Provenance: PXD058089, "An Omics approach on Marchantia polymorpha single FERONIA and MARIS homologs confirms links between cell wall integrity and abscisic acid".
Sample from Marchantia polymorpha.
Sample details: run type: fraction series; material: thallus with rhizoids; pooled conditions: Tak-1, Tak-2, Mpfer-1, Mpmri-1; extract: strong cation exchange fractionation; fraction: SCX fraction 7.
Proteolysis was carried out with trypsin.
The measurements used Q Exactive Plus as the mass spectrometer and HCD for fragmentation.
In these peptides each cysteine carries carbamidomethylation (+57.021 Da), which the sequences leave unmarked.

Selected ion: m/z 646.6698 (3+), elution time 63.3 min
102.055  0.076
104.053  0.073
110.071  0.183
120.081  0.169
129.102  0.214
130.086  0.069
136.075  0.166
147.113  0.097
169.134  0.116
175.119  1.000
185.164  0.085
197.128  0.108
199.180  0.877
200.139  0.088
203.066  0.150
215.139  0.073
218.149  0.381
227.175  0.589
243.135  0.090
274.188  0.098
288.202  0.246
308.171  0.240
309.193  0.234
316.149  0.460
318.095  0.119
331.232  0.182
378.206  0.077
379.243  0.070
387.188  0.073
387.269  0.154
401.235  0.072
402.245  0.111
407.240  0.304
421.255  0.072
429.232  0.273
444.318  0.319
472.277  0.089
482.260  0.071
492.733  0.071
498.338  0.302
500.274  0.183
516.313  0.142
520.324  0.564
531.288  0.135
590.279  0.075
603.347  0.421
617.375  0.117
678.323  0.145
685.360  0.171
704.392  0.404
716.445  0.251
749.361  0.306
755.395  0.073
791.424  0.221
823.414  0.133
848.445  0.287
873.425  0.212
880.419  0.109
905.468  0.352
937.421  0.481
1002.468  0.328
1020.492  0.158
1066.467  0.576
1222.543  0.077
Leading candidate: VAHVLPVSDDGGSTSEIVR
ID confidence: almost certain, 99%
Modifications: none
Elemental formula: C82H136N24O30
Share of listed intensity explained: 46%
Cleavages seen: 16 of 18
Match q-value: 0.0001
Protein match: Gluconeogenesis factor (AXG93_3545s1060, A0A176VXE4)
Location: 102-120
Protein's organism: Marchantia polymorpha
Precursor neutral mass: 1936.988 Da
Peak assignments:
102.055  Imm-E
110.071  Imm-H
169.134  int PV-CO
175.119  y1
197.128  int PV
203.066  int SD
215.139  int EI-CO
243.135  int EI
274.188  y2
308.171  b3
309.193  b6²⁺
318.095  int SDD
379.243  a4
387.269  y3
402.245  b8²⁺
407.240  b4
421.255  int AHVL
429.232  int SEIV
516.313  y4
520.324  b5
603.347  y5
617.375  b6
704.392  y6
716.445  b7
791.424  y7
848.445  y8
905.468  y9
1020.492  y10
1222.543  y12
Further peaks fit a co-eluting peptide: LLEGMAM(ox)ENLR, 2+, precursor 646.82. Ions: b2 227.175, y2 288.202, y4 531.288, y5 678.323, y6 749.361, y8 937.421, y9 1066.467